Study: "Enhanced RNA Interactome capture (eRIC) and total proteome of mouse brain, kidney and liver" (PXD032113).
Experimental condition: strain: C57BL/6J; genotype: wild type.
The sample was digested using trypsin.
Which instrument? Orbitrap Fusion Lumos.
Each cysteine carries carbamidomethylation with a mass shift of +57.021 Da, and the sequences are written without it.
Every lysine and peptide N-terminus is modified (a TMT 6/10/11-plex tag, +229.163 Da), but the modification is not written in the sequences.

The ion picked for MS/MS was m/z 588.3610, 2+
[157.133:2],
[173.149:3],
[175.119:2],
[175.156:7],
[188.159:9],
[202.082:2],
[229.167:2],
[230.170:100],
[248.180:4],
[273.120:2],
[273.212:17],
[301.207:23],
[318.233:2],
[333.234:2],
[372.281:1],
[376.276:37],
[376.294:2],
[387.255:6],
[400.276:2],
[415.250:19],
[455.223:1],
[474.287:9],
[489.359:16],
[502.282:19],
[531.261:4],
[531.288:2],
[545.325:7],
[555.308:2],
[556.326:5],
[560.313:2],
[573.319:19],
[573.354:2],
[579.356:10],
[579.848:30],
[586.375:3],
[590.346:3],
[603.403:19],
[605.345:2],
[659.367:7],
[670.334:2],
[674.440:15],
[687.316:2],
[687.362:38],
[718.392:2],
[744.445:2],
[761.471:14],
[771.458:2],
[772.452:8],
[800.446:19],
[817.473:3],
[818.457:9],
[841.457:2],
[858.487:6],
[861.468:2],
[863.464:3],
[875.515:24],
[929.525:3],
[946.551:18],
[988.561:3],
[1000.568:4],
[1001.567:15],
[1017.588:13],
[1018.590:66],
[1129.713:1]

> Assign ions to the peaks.
202.082	internal-NS
230.170	cleaved tag
273.120	internal-NSA
273.212	a1
301.207	b1
376.276	y1
387.255	a2
415.250	b2
474.287	a3
489.359	y2
502.282	b3
545.325	a4
555.308	b4-H2O
573.319	b4
579.356	p-H2O^2
579.848	p-NH3^2
586.375	y3-NH3
603.403	y3
659.367	a5
670.334	b5-NH3
674.440	y4
687.362	b5
744.445	y5-NH3
761.471	y5
772.452	a6
800.446	b6
858.487	y6-NH3
875.515	y6

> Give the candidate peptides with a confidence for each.
- ANSANLK	high

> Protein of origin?
Glucose-6-phosphate isomerase (Gpi, P06745), residues 19 to 25; number of other genes with the same peptide: 1.

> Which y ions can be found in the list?
y1, y2, y3, y4, y5 and y6.

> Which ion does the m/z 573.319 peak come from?
Assignment for m/z 573.319: b4, i.e. the first 4 residues (ANSA), charge 1+.